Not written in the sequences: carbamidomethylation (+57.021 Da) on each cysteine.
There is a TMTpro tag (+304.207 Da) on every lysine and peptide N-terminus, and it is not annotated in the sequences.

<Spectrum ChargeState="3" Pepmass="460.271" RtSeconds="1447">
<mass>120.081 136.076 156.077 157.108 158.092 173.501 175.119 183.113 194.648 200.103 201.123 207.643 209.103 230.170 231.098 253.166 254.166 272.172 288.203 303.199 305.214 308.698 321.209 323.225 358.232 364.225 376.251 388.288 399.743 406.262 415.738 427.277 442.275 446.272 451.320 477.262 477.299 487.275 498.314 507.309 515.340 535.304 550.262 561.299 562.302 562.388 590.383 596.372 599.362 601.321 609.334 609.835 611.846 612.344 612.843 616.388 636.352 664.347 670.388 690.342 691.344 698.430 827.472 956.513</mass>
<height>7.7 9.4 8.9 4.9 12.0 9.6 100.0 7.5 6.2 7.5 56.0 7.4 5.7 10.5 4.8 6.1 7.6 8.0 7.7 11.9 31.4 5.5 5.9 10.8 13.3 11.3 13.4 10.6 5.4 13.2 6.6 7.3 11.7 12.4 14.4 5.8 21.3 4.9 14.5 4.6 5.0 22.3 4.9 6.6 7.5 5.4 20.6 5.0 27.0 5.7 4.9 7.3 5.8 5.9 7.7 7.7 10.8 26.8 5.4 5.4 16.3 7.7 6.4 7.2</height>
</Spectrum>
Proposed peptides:
1) TEEVTALRR [99%]
Modified residues: only the fixed ones; Chemical formula: C52[13C]7H104N16[15N]2O19; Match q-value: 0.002; Measured neutral mass: 1377.791 Da; Order not shown by the fragments: A6-R8
Peak labels: y1-18 at 157.108, y1-17 at 158.092, y1 at 175.119, tag ion at 305.214, y5(2+) at 308.698, y6(2+) at 358.232, b1 at 406.262, y3-17 at 427.277, internal TALR at 442.275, y8(2+) at 487.275, y4-17 at 498.314, a2 at 507.309, y4 at 515.340, b2 at 535.304, y5-17 at 599.362, y5 at 616.388, a3 at 636.352, b3 at 664.347, y6-17 at 698.430, y7-17 at 827.472, y8-17 at 956.513

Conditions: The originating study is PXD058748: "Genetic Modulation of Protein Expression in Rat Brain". Organism(s): Rattus norvegicus. Sample conditions: material: whole brain. The digest was prepared with trypsin. Note that the data were acquired on Orbitrap Fusion with HCD fragmentation.